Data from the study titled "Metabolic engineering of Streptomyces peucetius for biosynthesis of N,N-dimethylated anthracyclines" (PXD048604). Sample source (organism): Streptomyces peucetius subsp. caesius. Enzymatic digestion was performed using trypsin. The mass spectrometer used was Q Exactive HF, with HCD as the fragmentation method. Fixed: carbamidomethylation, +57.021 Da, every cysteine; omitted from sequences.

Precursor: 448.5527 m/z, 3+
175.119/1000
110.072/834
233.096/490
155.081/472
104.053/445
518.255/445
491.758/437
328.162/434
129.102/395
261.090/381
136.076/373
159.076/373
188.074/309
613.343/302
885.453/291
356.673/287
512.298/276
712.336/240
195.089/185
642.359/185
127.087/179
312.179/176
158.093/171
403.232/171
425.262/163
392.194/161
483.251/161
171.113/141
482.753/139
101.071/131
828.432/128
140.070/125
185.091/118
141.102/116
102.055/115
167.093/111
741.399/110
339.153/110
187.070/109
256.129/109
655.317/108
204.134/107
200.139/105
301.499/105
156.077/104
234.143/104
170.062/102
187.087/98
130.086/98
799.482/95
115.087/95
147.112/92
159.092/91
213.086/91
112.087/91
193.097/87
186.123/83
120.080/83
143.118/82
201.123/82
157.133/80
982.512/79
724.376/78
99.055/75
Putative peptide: METPGSQTSLHR [0.99]
Modified residues: none; Molecular formula: C54H90N18O20S; Monoisotopic mass: 1342.6299 Da; Mass error: +4.7 ppm; Explained intensity: 52%; Cleavages seen: 10 of 11; Observed mass: 1342.636 Da; Stretches of unproven order: M1-E2
Peak labels:
ion	m/z
imm(Q)	101.071
imm(E)	102.055
imm(M)	104.053
imm(H)	110.072
imm(R-NH3)	112.087
PG-CO internal	127.087
PG internal	155.081
y1-NH3	158.093
y1	175.119
SL internal	201.123
a2	233.096
TPG internal	256.129
b2	261.090
y2	312.179
y3	425.262
y9-H2O(2+)	482.753
y9-H2O(2+)+i	483.251
y9(2+)	491.758
y4	512.298
y5	613.343
y6-NH3	724.376
y6	741.399
y7	828.432
y8	885.453
y9	982.512